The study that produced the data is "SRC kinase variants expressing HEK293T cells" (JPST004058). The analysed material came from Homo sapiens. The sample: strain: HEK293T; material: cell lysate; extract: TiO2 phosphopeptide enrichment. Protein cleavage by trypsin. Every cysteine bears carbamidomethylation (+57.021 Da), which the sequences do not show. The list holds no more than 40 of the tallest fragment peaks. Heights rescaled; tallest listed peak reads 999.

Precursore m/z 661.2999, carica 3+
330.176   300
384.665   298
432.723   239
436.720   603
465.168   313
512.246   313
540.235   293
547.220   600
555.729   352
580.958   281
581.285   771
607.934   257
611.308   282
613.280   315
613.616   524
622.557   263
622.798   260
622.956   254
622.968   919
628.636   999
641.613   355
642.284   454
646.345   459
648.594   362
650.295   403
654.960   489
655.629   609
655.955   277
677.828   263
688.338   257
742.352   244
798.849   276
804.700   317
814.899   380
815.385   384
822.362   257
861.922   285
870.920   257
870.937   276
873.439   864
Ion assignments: 646.345: y5, 436.720: y7^2+ +PE, 622.798: y10^2+ +KDE, 613.280: y16^3+, 555.729: b11^2+, 677.828: y12-18^2+, 742.352: y13-17^2+, 512.246: b6-98, 547.220: b11-17^2+, 628.636: precursor-98^3+, 655.629: precursor-17^3+, 613.616: y16^3+ isotope
Proposed peptides:
- GSLGS(ph)QGAKDEPEEELQK 40%
- GS(ph)LGSQGAKDEPEEELQK 20%
Neutral mass: 1980.878 Da